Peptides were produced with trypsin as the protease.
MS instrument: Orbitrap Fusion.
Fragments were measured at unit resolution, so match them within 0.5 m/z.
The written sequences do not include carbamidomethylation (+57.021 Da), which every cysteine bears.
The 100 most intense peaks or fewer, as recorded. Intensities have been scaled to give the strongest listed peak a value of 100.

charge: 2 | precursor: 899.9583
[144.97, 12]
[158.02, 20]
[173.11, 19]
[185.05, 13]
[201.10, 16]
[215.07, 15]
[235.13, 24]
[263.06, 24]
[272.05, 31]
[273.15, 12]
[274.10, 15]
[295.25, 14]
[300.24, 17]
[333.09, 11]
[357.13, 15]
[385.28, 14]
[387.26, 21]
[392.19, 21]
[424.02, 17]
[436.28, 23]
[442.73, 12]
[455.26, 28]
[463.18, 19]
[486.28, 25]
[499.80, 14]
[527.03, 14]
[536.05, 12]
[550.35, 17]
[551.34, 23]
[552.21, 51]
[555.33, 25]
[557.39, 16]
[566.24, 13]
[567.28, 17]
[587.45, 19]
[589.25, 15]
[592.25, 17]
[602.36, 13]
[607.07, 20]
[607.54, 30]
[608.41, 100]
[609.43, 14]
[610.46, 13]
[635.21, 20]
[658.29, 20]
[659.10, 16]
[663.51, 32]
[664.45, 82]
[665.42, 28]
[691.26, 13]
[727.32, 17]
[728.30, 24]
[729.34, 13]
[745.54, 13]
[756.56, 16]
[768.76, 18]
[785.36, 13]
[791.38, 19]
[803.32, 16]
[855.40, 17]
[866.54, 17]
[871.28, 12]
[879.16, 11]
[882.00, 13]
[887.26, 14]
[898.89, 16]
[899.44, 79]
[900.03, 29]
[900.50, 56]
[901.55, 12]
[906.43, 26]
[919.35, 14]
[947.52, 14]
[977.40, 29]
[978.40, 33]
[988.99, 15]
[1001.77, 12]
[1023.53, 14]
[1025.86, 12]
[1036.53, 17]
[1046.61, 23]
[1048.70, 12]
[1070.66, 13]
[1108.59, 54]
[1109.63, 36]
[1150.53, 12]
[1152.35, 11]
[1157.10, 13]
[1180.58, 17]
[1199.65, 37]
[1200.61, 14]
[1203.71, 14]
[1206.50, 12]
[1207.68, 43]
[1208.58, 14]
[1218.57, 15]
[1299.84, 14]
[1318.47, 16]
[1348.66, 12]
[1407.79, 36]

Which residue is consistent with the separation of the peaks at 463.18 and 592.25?
The gap amounts to 129.07; the matching residue is glutamate (E) at residue mass 129.04.

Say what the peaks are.
1108.59 is y_9 | 1207.68 is y_10 | 1407.79 is y_12 | 1109.63 is y_9 isotope | 663.51 is y_5 | 977.40 is y_8 | 906.43 is y_7 | 235.13 is a_2 | 263.06 is b_2 | 387.26 is y_3 | 392.19 is b_3 | 791.38 is y_6 | 463.18 is b_4 | 592.25 is b_5 | 550.35 is y_4 | 274.10 is y_2 | 1208.58 is y_10 isotope | 691.26 is b_6

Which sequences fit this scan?
VYEAEVMADQLYIVR, high

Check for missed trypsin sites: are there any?
Zero missed sites.

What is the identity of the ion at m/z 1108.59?
m/z 1108.59 is due to y_9, that is, the last 9 residues (MADQLYIVR), charge 1+.